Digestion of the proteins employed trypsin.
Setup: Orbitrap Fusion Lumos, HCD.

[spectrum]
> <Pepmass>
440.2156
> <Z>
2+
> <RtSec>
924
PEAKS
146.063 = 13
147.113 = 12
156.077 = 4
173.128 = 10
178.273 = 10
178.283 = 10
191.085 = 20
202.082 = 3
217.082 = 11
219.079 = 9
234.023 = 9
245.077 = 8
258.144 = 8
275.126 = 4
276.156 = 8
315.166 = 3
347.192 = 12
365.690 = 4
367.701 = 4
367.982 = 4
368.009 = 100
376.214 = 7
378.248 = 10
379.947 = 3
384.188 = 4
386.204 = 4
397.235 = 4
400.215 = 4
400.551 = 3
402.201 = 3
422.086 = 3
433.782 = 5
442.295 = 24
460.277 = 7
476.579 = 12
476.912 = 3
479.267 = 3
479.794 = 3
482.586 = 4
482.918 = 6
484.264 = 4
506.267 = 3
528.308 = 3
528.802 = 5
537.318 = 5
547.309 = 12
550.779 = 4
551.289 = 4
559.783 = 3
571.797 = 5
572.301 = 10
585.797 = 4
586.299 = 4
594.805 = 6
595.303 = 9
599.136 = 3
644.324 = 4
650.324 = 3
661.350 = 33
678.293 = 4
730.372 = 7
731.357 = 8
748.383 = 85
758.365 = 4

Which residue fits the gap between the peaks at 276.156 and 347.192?
The gap is 71.036, which matches alanine (A), residue mass 71.037.

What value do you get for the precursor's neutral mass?
It comes to 878.417 Da, via (m/z − 1.00728) × 2.

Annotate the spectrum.
147.113  y1 +K
276.156  y2 +E
347.192  y3 +A
460.277  y4 +L
547.309  y5 +S
661.350  y6 +N
748.383  y7 +S
219.079  b2 +MS
258.144  y2-H2O
644.324  y6-NH3
730.372  y7-H2O
731.357  y7-NH3
365.690  y7-H2O++
191.085  a2
315.166  internal NSL
386.204  internal NSLA
402.201  internal SNSL

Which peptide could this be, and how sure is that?
MSNSLAEK (confidence 99%)

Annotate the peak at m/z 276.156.
m/z 276.156 is due to y2, that is, the last 2 residues (EK), charge 1+.

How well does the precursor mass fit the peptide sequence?
Since the calculated m/z is 440.2157, the error works out to -0.1 ppm.

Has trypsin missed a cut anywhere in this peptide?
Count: 0.

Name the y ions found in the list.
y1, y2, y3, y4, y5, y6 and y7.